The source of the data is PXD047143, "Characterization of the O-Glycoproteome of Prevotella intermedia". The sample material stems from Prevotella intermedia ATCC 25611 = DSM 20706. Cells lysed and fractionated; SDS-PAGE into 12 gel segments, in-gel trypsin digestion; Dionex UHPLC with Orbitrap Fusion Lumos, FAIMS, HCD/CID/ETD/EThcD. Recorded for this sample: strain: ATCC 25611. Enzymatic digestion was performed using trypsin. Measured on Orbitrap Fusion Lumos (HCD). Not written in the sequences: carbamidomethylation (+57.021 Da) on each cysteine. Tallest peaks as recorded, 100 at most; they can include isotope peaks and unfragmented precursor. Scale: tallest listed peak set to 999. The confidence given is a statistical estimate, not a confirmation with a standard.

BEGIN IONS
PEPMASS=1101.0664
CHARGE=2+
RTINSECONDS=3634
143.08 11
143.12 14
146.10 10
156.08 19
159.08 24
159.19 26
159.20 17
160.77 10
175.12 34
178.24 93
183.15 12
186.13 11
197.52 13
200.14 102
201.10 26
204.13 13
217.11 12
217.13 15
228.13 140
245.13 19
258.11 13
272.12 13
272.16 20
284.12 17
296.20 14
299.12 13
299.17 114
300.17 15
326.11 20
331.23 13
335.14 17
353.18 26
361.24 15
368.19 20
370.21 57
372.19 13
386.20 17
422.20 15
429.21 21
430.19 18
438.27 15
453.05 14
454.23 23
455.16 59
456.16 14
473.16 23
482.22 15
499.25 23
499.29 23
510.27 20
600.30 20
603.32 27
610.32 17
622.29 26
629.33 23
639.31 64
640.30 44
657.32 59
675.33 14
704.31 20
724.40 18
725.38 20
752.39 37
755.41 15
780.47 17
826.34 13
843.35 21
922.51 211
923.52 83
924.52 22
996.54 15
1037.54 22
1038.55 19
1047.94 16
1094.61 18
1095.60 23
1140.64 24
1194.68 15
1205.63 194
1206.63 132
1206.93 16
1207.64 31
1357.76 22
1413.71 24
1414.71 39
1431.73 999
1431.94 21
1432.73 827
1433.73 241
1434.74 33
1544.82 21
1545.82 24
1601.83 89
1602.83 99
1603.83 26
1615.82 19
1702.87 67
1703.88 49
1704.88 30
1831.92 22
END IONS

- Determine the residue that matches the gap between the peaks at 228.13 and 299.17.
  The gap equals 71.04 and corresponds to alanine (A), which has a residue mass of 71.04.

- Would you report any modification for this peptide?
  Yep: deamidation on Q5.

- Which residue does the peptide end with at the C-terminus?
  The residue is arginine (R).

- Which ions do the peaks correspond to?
  143.08: AA internal; 175.12: y1; 200.14: a2; 228.13: b2; 272.12: AAQ(deam) internal; 272.16: TGI internal; 284.12: PAD internal; 299.17: b3; 300.17: b3 M+1; 353.18: b4-NH3; 370.21: b4; 482.22: b5-NH3; 499.25: b5; 600.30: b6; 603.32: y10^2; 629.33: a7; 639.31: b7-H2O; 640.30: b7-NH3; 657.32: b7; 704.31: PADWFS internal; 752.39: b8-H2O; 922.51: y7; 923.52: y7 M+1; 924.52: y7 M+2; 1037.54: y8; 1038.55: y8 M+1; 1205.63: y10; 1206.63: y10 M+1; 1207.64: y10 M+2; 1413.71: y12-H2O; 1414.71: y12-NH3; 1431.73: y12; 1432.73: y12 M+1; 1433.73: y12 M+2; 1434.74: y12 M+3; 1601.83: y14; 1602.83: y14 M+1; 1603.83: y14 M+2; 1702.87: y15; 1703.88: y15 M+1; 1704.88: y15 M+2; 1831.92: y16

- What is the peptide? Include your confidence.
  NIAAQ(deam)TGIPEPADWFSTLLR, confident, 99%

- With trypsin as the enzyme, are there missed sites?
  None were missed.

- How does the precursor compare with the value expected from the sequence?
  The mass error is +0.8 ppm, as the calculated m/z is 1101.0655.

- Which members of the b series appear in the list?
  b2, b3, b4, b5, b6 and b7.